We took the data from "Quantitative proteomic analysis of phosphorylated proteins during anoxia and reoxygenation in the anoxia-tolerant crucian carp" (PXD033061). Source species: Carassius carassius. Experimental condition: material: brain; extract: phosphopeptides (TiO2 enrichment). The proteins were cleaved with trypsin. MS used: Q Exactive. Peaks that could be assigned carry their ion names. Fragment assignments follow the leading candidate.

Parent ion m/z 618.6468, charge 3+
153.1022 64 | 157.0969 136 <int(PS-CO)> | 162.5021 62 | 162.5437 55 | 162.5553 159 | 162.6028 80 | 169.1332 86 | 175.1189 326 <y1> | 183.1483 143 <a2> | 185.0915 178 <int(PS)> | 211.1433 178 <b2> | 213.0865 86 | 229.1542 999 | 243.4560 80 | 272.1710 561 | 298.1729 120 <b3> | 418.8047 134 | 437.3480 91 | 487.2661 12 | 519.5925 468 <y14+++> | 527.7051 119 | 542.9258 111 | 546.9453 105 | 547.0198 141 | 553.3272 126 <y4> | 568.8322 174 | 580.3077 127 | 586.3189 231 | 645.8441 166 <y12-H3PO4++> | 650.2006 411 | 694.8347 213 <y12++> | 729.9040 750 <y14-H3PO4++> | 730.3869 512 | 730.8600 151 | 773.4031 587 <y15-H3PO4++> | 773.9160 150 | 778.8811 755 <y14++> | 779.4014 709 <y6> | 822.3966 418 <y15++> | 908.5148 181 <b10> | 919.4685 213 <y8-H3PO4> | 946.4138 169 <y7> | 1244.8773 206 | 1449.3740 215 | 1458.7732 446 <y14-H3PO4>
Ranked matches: {"LPSPAGSVKAS(+79.97)PELQHR": "secure, 99%"}
Modified residues: phosphorylation on S11
Formula: C77H129N24O27P
Theoretical neutral mass: 1852.9197 Da
Error: -0.6 ppm
Share of listed intensity explained: 55%
Cleavages seen: 7 of 16
From protein: Transmembrane protein 266-like isoform X1 (LOC113067030, A0A6P6MF75)
Residues the ladder does not order: L1-P2, P4-A5, G6-A10, P12-E13, L14-H16